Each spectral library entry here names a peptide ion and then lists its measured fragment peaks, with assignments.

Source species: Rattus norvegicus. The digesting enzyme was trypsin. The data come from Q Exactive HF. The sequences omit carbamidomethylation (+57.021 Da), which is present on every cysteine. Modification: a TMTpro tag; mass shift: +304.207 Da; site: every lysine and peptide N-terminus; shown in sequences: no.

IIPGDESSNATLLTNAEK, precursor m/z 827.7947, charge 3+
110.071:270
186.087:270 <int(NA)>
187.144:282 <int(TL-CO)>
215.139:453 <int(TL)>
230.170:398
269.125:641
270.108:699 <int(PGD)>
305.214:571 <whole tag>
323.225:284
339.130:287
348.257:503
388.288:302
399.151:1169 <int(PGDE)>
418.299:2385 <b1+>
451.320:2639 <y1+>
468.173:486
486.184:380 <int(PGDES)>
530.380:716
531.383:10000 <b2+>
537.194:296
555.204:277
562.352:314 <y2-H2O+>
580.363:2754 <y2+>
651.400:2086 <y3+>
669.248:347
685.457:472 <b4+>
686.356:496
687.258:559
742.899:271
748.416:450 <y4-NH3+>
758.295:564
765.443:2421 <y4+>
767.400:356
800.484:1897 <b5+>
824.306:790
841.330:916
848.479:273 <y5-H2O+>
849.464:605 <y5-NH3+>
865.489:301
866.490:3828 <y5+>
929.526:2627 <b6+>
954.413:372
962.550:395 <y6-NH3+>
979.575:1841 <y6+>
988.562:327 <a7+>
998.548:837 <b7-H2O+>
1016.559:2123 <b7+>
1067.569:409
1074.641:259 <y7-H2O+>
1085.581:1209 <b8-H2O+>
1092.660:555 <y7+>
1103.590:1148 <b8+>
1193.705:391 <y8+>
1199.621:285 <b9-H2O+>
1217.634:585 <b9+>
1270.657:530 <b10-H2O+>
1288.671:4653 <b10+>
1336.670:267
1353.682:837
1371.709:645 <b11-H2O+>
1389.719:891 <b11+>
1439.772:324
1456.796:538
1492.812:378
Estimated confidence: firm

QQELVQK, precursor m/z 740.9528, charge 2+
179.170:101
230.170:684
232.177:197
233.180:505
305.214:558 <whole tag>
388.288:223
405.278:292 <a1+>
433.273:1129 <b1+>
451.320:1097 <y1+>
533.336:144 <a2+>
561.331:578 <b2+>
561.368:128 <y2-H2O+>
562.352:323 <y2-NH3+>
579.378:1484 <y2+>
662.380:291 <a3+>
678.447:1063 <y3+>
690.374:1617 <b3+>
731.947:214 <precursor-H2O++>
775.463:331 <a4+>
791.531:800 <y4+>
803.458:2109 <b4+>
874.531:204 <a5+>
902.525:2197 <b5+>
919.553:122
920.574:537 <y5+>
1002.594:110 <a6+>
1030.587:1287 <b6+>
1048.635:704 <y6+>
1087.584:119
1094.610:185
1160.620:104
1176.692:346
1248.727:411
1251.737:422
1290.731:144
1302.738:770
1306.752:867
1319.763:5596
1323.776:6094
1351.772:206
1463.873:653
1480.899:10000 <precursor+>
2060.991:163
2065.004:130
Estimated confidence: firm

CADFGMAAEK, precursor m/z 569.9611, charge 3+
110.071:216
113.071:125
115.086:406 <int(AA-CO)>
120.081:2710 <immonium F>
136.076:339
143.081:270 <int(AA)>
161.074:144 <int(GM-CO)>
173.092:215 <int(AE-CO)>
175.090:135 <int(MA-CO)>
187.071:138 <int(AD)>
189.069:172 <int(GM)>
201.087:171 <int(AE)>
203.085:114 <int(MA)>
230.170:324
233.180:178
260.106:105 <int(GMA)>
305.214:452 <whole tag>
323.225:138
388.288:272
418.298:107
451.320:3101 <y1+>
465.245:823 <b1+>
536.282:640 <b2+>
562.352:970 <y2-H2O+>
580.362:2546 <y2+>
633.388:104 <y3-H2O+>
651.309:4978 <b3+>
651.399:2465 <y3+>
702.464:102
722.436:1187 <y4+>
752.372:154
770.381:378 <a4+>
798.377:1400 <b4+>
804.461:122
805.463:371
827.403:173 <a5+>
837.387:430 <b5-H2O+>
854.398:117
855.398:10000 <b5+>
958.443:406 <a6+>
986.438:989 <b6+>
1057.476:248 <b7+>
Estimated confidence: firm